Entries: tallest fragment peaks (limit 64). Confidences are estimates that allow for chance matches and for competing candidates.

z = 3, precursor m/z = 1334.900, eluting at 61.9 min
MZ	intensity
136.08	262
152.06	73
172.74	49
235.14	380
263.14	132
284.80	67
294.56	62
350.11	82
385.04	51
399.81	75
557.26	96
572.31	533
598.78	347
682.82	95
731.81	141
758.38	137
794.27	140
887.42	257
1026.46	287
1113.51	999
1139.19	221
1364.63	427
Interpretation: YVEPPEMIGPMRPEQFS[Phospho]DEVEPAT[Phospho]PEEGEPATQR
ID confidence: 60%
Precursor neutral mass: 4001.678 Da
Interpreted peaks: 572.31 y5, 758.38 y7, 887.42 y8, 557.26 y10++, 731.81 y13++, 263.14 b2, 1113.51 b10, 598.78 y11-H3PO4++, 1364.63 y13-H3PO4, 682.82 y13-H3PO4++, 235.14 a2, 350.11 internal PAT[Phospho], 136.08 Y immonium

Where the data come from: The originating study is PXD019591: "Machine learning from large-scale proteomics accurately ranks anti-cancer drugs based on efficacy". Source species: Homo sapiens. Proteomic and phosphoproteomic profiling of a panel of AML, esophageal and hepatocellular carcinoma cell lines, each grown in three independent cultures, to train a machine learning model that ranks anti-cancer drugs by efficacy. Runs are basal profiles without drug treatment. Sample conditions: material: cancer cell line. Digestion: trypsin. Run on Q Exactive Plus.